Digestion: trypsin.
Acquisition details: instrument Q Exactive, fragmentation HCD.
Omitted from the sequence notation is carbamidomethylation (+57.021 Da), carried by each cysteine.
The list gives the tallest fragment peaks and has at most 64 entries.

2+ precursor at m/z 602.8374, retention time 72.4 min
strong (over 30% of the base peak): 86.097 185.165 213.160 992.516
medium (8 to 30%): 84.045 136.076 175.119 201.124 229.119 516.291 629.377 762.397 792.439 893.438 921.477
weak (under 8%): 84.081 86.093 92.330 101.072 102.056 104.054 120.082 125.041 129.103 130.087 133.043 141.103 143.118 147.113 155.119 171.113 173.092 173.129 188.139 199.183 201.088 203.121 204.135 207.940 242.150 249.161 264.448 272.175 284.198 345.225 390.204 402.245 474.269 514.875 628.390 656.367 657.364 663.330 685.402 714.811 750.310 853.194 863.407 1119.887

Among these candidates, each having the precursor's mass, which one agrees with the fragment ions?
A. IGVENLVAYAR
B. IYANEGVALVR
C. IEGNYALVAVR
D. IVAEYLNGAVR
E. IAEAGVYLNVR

D, i.e. IVAEYLNGAVR. Matches (b and y ions) = 2 for A, 1 for B, 2 for C, 10 for D and 1 for E.

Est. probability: 90%
Ions assigned: 84.045: imm. E-H2O | 86.097: imm. L/I | 102.056: imm. E | 136.076: imm. Y | 143.118: int(VA-CO) | 171.113: int(VA) | 173.092: int(AE-CO) | 175.119: y1 | 185.165: a2 | 201.088: int(AE) | 213.160: b2 | 284.198: b3 | 345.225: y3 | 402.245: y4 | 516.291: y5 | 629.377: y6 | 792.439: y7 | 921.477: y8 | 992.516: y9